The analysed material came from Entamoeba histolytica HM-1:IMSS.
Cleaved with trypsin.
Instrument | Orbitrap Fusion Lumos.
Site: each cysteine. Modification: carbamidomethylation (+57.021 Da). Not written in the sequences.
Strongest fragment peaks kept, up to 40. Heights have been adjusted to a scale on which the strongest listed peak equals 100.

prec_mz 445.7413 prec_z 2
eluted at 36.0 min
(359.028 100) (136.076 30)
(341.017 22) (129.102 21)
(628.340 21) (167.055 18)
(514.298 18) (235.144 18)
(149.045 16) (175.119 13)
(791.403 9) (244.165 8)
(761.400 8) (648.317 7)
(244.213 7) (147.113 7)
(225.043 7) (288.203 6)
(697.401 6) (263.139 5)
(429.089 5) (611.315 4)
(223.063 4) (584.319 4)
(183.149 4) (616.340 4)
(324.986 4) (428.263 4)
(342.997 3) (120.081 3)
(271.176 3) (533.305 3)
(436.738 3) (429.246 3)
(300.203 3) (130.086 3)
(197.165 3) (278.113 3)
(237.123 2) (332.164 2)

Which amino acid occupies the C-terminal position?
Arginine, written R.

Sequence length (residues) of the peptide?
Length: 7 residues.

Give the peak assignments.
175.12 (y1), 288.20 (y2), 514.30 (y4), 628.34 (y5), 791.40 (y6), 263.14 (b2), 271.18 (y2-NH3), 611.32 (y5-NH3), 235.14 (a2), 436.74 (parent-H2O++), 136.08 (imm Y)

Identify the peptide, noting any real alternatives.
VYNPELR
Confidence in the match: 99%